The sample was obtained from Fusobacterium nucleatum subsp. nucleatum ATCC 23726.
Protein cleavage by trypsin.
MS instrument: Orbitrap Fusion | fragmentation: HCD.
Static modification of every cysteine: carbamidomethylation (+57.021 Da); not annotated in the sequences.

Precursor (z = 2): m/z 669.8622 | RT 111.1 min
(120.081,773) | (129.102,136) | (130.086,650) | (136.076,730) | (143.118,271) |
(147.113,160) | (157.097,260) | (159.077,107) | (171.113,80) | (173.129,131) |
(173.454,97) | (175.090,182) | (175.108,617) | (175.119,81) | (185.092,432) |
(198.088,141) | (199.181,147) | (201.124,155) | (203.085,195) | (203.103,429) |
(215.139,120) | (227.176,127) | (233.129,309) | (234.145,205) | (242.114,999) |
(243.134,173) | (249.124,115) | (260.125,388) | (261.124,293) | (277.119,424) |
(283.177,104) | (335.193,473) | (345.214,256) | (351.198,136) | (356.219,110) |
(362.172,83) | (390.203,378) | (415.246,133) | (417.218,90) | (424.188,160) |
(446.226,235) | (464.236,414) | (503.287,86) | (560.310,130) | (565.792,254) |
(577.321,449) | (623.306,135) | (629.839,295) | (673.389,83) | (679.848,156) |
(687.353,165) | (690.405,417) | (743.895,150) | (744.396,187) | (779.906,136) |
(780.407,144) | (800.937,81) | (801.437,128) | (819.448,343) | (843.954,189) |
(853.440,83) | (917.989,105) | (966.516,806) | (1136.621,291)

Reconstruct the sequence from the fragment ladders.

Given a precursor m/z of 669.8622 and a charge of 2+, the neutral mass equals 1337.710 Da.

y ions: C-terminus first, starting mass water plus a proton (19.018):
y1 147.113: +128.095 = K
y2 234.145: +87.032 = S
y3 335.193: +101.048 = T
y4 464.236: +129.043 = E
y5 577.321: +113.085 = L/I
y6 690.405: +113.084 = L/I
y7 819.448: +129.043 = E
y8 966.516: +147.068 = F
y10 1136.621: +170.105 = a gap that may be A + V, or G + L/I (this step gives no order)
Last y ion to MH+: 202.10 = a gap that may be A + M, or T + T (this step gives no order)

Reading from the N-terminal end, the b series starts at a proton (1.007):
b2 203.103: +202.096 = a gap that may be A + M, or T + T (this step gives no order)
b3 260.125: +57.022 = G

Joining the ladders at b 260.125 and y 966.516: 113.08 = L/I

These steps get as far as [202.096]GLFELLETSK, leaving the gaps open. L = Leu or Ile.

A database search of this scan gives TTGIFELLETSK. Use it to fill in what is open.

The gap of 202.096 is TT, calculated 202.095.
The peptide's calculated mass is 1337.708 Da.

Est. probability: 99%
Fragment matches:
* 242.114 = b3-H2O
* 966.516 = y8
* 120.081 = immonium F
* 130.086 = y1-NH3
* 175.108 = a2
* 335.193 = y3
* 577.321 = y5
* 185.092 = b2-H2O
* 203.103 = b2
* 277.119 = int. FE
* 690.405 = y6
* 464.236 = y4
* 260.125 = b3
* 390.203 = int. IFE
* 819.448 = y7
* 1136.621 = y10
* 143.118 = int. GI-CO
* 446.226 = y4-H2O
* 234.145 = y2
* 744.396 = b7-H2O
* 243.134 = int. EL
* 147.113 = y1
* 199.181 = int. LL-CO
* 129.102 = y1-H2O
* 801.437 = y7-H2O
* 227.176 = int. LL
* 215.139 = int. EL-CO
* 249.124 = int. FE-CO
* 356.219 = int. ELL
* 159.077 = int. TG
* 503.287 = int. IFEL
* 171.113 = int. GI